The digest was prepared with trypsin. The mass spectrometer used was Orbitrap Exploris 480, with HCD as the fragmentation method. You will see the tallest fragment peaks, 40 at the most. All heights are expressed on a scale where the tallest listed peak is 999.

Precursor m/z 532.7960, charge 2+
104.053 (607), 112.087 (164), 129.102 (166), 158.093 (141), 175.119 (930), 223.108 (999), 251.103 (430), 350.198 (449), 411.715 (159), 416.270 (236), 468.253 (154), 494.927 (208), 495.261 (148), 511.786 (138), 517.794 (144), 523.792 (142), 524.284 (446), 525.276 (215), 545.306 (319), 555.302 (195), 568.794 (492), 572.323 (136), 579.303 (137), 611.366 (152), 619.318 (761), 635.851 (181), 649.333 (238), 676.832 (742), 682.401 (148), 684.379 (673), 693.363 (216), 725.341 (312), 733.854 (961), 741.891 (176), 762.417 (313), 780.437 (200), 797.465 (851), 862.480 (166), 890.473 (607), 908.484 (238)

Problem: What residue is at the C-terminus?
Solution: Arginine (R).

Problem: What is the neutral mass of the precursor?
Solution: By the relation M = (m/z − 1.00728) × 2, M is 1063.577 Da.

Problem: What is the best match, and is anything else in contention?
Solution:
#1 SYIRELQR [0.99]

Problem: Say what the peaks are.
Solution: 112.087 (R-NH3 immonium); 158.093 (y1-NH3); 175.119 (y1); 223.108 (a2); 251.103 (b2); 523.792 (p-H2O(2+)); 524.284 (p-NH3(2+)); 545.306 (y4); 649.333 (b5); 684.379 (y5-NH3); 762.417 (b6); 797.465 (y6-NH3); 862.480 (a7); 890.473 (b7)